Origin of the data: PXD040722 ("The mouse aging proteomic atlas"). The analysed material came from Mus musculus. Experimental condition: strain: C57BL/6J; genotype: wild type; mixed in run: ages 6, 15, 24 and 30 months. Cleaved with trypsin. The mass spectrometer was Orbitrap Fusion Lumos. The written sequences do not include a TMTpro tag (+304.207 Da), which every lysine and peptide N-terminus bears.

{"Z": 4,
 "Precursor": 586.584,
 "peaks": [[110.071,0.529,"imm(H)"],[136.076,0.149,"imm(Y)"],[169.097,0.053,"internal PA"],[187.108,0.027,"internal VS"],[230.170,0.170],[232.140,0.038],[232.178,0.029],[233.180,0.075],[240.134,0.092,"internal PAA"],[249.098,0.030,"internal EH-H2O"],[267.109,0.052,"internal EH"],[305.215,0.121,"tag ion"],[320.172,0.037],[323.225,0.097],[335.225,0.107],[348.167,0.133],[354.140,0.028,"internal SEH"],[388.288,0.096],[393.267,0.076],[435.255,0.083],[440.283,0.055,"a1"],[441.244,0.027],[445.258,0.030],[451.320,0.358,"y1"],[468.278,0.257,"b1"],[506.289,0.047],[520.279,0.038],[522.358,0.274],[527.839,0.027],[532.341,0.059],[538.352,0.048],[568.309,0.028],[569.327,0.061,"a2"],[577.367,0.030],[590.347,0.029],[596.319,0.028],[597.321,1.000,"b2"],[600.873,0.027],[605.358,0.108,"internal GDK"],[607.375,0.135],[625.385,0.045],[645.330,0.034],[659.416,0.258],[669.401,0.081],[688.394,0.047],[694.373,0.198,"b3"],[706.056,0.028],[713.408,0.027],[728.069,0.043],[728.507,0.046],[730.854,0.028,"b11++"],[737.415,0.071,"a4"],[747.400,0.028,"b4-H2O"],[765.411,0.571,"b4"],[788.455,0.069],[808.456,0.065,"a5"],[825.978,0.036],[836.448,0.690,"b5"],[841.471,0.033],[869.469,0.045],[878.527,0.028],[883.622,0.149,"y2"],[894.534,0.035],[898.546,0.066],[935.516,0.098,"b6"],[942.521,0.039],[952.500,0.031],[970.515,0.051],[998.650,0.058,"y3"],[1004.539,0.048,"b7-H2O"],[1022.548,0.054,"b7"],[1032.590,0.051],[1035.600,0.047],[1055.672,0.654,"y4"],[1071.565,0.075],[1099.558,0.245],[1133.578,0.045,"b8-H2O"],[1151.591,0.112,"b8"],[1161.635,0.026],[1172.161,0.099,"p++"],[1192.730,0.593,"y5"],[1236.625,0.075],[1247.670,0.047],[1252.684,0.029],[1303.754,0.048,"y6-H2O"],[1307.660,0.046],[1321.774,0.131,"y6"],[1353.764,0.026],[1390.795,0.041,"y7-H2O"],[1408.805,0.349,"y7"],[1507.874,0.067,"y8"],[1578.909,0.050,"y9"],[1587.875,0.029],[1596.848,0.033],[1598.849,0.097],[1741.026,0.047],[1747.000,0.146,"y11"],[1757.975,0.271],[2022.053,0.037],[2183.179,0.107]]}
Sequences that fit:
1. YEPAAVSEHGDKK	99%
Modifications: only the fixed ones; Formula: C86[13C]21H170N20[15N]6O31; Calculated monoisotopic mass: 2342.3052 Da; Matched intensity: 64%; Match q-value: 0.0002; Source protein: Sodium/potassium-transporting ATPase subunit alpha-1 (Atp1a1, Q8VDN2); Taxon: Mus musculus; Observed mass: 2342.307 Da